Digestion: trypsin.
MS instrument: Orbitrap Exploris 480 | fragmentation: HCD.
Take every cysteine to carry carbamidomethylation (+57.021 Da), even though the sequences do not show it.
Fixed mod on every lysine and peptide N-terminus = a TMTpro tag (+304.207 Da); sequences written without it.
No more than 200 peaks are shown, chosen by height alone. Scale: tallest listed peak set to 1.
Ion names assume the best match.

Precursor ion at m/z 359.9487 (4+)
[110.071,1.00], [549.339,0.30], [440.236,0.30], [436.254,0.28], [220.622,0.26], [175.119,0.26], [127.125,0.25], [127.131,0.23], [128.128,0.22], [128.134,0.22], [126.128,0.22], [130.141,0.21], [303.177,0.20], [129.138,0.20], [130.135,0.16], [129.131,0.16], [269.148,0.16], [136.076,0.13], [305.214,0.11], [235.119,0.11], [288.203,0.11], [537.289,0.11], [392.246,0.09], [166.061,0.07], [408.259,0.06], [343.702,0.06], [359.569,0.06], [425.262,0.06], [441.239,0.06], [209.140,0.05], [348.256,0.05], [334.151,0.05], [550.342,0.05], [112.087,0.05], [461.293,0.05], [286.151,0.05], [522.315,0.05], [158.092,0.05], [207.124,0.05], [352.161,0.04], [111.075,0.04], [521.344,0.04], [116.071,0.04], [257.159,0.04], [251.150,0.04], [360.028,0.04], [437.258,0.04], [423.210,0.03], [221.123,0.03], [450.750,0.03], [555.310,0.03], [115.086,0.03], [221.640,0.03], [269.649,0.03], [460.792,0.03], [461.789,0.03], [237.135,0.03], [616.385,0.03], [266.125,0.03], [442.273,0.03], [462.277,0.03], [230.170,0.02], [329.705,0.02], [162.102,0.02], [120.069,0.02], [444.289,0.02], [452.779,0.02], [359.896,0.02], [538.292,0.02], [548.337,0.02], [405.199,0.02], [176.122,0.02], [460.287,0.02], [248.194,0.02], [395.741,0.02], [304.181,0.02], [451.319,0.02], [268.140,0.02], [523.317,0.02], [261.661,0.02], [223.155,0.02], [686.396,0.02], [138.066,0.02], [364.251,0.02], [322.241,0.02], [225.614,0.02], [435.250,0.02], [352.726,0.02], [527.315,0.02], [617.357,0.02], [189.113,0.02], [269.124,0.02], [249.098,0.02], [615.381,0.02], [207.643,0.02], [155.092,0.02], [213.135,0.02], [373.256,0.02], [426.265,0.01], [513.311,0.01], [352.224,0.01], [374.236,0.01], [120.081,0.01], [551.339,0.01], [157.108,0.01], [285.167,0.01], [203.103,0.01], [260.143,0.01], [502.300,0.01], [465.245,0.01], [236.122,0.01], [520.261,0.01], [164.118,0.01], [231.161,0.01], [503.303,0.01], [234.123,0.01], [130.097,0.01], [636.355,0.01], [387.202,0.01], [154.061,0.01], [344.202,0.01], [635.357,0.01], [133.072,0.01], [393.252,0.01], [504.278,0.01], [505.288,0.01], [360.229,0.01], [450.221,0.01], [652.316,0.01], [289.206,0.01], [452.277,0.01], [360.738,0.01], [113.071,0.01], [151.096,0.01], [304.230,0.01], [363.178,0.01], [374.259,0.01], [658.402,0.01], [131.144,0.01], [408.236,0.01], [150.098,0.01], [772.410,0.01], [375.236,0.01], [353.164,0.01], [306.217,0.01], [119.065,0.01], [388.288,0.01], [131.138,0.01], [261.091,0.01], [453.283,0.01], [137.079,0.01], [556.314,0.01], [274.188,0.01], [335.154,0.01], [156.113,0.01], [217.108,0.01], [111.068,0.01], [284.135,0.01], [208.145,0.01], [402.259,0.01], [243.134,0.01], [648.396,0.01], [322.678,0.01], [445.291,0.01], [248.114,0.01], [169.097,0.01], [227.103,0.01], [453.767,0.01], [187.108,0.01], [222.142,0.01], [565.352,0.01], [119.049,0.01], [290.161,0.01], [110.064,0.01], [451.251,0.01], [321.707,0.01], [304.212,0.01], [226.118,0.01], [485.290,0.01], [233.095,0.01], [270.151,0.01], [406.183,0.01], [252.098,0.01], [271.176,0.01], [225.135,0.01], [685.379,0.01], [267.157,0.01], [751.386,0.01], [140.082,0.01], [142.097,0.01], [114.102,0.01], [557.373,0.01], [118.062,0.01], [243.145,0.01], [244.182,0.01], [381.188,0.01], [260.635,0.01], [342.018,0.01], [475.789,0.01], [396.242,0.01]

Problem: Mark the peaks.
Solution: imm(H) (110.071), imm(H) M+1 (111.075), imm(R-NH3) (112.087), reporter ion (126.128), reporter ion (127.125), reporter ion (127.131), reporter ion (128.128), reporter ion (128.134), reporter ion (129.131), reporter ion (129.138), reporter ion (130.135), reporter ion (130.141), reporter ion (131.138), reporter ion (131.144), y1-H2O (157.108), y1-NH3 (158.092), y1 (175.119), y1 M+1 (176.122), int(PH-CO) (207.124), int(HV-CO) (209.140), y3 2+ (220.622), y3 2+ M+1 (221.123), int(LH-CO) (223.155), int(PH) (235.119), int(PH) M+1 (236.122), int(HV) (237.135), int(LH) (251.150), y4-NH3 2+ (260.635), int(HQ) (266.125), y4 2+ (269.148), y4 2+ M+1 (269.649), y4 2+ M+2 (270.151), y2-H2O (285.167), y2-NH3 (286.151), y2 (303.177), y2 M+1 (304.181), intact tag (305.214), intact tag M+1 (306.217), b3 2+ (343.702), b3 2+ M+1 (344.202), int(HVD) (352.161), int(HVD) M+1 (353.164), int(PHQ) (363.178), a1 (408.259), y3-NH3 (423.210), b1 (436.254), b1 M+1 (437.258), y3 (440.236), y3 M+1 (441.239), b5 2+ (450.750), b5 2+ M+1 (451.251), int(LHVD) (465.245), y4-NH3 (520.261), a2 (521.344), y4 (537.289), y4 M+1 (538.292), b2 (549.339), b2 M+1 (550.342), y5 (652.316), a3 (658.402), b3 (686.396), y6 (751.386)

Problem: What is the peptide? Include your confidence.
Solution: MLHVDPHQR [very high, 99%]

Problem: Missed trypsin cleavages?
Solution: No site was missed.

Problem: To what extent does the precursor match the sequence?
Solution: Theory gives m/z 359.9492; the error is then -1.5 ppm.

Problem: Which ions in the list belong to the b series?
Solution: b1, b2, b3 and b5.